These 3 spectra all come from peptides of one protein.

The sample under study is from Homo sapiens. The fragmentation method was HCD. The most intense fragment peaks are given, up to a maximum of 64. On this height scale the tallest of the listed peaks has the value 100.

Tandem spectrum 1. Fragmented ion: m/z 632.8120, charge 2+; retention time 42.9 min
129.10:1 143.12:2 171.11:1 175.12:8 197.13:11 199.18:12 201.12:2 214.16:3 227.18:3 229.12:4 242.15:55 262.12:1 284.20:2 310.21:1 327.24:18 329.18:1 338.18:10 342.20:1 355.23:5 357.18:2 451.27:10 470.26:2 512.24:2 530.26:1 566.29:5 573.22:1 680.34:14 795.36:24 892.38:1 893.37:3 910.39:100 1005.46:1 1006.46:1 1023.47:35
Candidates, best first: {"AGLIDDNDLYR": "99%"}
Fragment annotation: 175.12 y1; 338.18 y2; 451.27 y3; 566.29 y4; 680.34 y5; 795.36 y6; 910.39 y7; 1023.47 y8; 512.24 y8^2; 242.15 b3; 355.23 b4; 470.26 b5; 892.38 y7-18; 893.37 y7-17; 1005.46 y8-18; 1006.46 y8-17; 214.16 a3; 327.24 a4; 143.12 internal GL-28; 171.11 internal GL; 199.18 internal LI-28; 201.12 internal ID-28; 227.18 internal LI; 229.12 internal ID; 284.20 internal GLI; 342.20 internal LID

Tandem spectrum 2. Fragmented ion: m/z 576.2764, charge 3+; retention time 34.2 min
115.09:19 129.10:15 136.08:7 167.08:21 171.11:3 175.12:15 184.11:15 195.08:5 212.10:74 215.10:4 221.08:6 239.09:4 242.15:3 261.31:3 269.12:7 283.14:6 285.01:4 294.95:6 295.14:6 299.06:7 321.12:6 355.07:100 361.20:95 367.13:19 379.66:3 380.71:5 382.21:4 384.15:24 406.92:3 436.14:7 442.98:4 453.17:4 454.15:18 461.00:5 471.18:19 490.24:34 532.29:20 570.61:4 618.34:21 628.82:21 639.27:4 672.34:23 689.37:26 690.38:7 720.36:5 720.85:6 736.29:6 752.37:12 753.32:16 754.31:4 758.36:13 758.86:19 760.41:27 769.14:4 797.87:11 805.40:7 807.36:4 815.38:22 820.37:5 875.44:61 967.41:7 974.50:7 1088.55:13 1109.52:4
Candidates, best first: {"PNGDSPANVDAAKEWR": "99%"}
Fragment annotation: 175.12 y1; 361.20 y2; 490.24 y3; 618.34 y4; 689.37 y5; 760.41 y6; 380.71 y6^2; 875.44 y7; 974.50 y8; 1088.55 y9; 628.82 y11^2; 672.34 y12^2; 758.36 y14^2; 815.38 y15^2; 212.10 b2; 269.12 b3; 384.15 b4; 471.18 b5; 639.27 b7; 753.32 b8; 967.41 b10; 720.85 y13-18^2; 195.08 b2-17; 367.13 b4-17; 453.17 b5-18; 454.15 b5-17; 736.29 b8-17; 184.11 a2; 215.10 internal VD; 283.14 internal PAN; 382.21 internal PANV; 758.86 y14^2 M+1

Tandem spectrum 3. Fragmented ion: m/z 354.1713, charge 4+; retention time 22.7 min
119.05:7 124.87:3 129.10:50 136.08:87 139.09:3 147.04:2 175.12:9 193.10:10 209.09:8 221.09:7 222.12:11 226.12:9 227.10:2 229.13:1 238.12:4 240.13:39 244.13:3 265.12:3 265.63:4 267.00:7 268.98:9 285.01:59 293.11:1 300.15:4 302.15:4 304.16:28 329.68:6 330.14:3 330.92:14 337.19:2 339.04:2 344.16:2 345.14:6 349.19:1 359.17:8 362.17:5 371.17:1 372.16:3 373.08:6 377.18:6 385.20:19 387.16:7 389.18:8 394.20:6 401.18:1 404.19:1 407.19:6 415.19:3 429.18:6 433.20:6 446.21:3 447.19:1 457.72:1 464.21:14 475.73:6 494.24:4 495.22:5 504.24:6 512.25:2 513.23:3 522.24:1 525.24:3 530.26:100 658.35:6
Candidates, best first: {"DKYGYEKPEER": "99%"}
Fragment annotation: 175.12 y1; 304.16 y2; 433.20 y3; 530.26 y4; 265.63 y4^2; 658.35 y5; 329.68 y5^2; 394.20 y6^2; 475.73 y7^2; 504.24 y8^2; 244.13 b2; 407.19 b3; 464.21 b4; 415.19 y3-18; 512.25 y4-18; 513.23 y4-17; 385.20 y6-18^2; 226.12 b2-18; 227.10 b2-17; 389.18 b3-18; 446.21 b4-18; 447.19 b4-17; 193.10 internal YG-28; 221.09 internal YG; 265.12 internal YE-28; 293.11 internal YE; 349.19 internal KYG; 136.08 imm. Y

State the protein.
Ubiquitin-conjugating enzyme E2 G1 (UBE2G1, P62253).

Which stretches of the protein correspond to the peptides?
AGLIDDNDLYR (27-37), DKYGYEKPEER (100-110), PNGDSPANVDAAKEWR (131-146).

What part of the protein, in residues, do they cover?
Residue count: 38 covered of 170 total (22%).